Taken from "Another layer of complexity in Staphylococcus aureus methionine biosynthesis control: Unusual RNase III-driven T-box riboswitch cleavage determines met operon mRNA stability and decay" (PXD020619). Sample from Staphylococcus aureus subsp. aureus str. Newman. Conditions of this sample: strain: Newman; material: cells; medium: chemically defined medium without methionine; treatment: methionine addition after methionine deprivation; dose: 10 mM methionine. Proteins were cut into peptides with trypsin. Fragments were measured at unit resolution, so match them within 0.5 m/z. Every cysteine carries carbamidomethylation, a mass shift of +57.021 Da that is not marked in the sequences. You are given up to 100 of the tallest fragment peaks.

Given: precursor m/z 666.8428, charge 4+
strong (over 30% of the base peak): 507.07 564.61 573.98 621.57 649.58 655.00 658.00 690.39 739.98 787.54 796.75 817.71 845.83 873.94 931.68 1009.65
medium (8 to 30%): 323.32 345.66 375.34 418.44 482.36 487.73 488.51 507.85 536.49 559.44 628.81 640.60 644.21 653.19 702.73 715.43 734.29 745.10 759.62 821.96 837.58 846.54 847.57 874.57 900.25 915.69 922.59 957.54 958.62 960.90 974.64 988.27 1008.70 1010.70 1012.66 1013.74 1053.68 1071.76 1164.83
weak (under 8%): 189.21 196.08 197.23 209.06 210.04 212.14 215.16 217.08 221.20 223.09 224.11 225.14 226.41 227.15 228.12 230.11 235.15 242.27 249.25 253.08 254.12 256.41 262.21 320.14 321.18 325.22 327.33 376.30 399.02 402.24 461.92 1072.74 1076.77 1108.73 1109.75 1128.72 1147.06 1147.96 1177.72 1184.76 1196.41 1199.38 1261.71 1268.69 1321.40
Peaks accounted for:
796.75 b15 2+
845.83 b16 2+
690.39 y5
564.61 b16 3+
621.57 b6 or b18 3+
931.68 b18 2+
739.98 b14 2+
1013.74 y18-H2O 2+
559.44 y4
653.19 y17 3+ or b19-H2O 3+
988.27 b19 2+
974.64 y8
957.54 y8-NH3
1053.68 b20 2+
1199.38 b22 2+
189.21 b2
Likeliest peptide: GMVVHPSPGHYTNTLVNGLMYQIK[Label:13C(6)15N(2)]
Chance of being right: 0.99
Modified residues: a heavy SILAC label on K24 | Molecular formula: C113[13C]6H186N30[15N]2O33S2 | Precursor mass error: -0.8 ppm | Explained intensity: 30% | Backbone bonds with an ion: 8 of 23 | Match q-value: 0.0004 | Neutral mass: 2663.342 Da | Residues the ladder does not order: G1-M2, V3-T14, N17-G18, Y21-Q22, I23-K24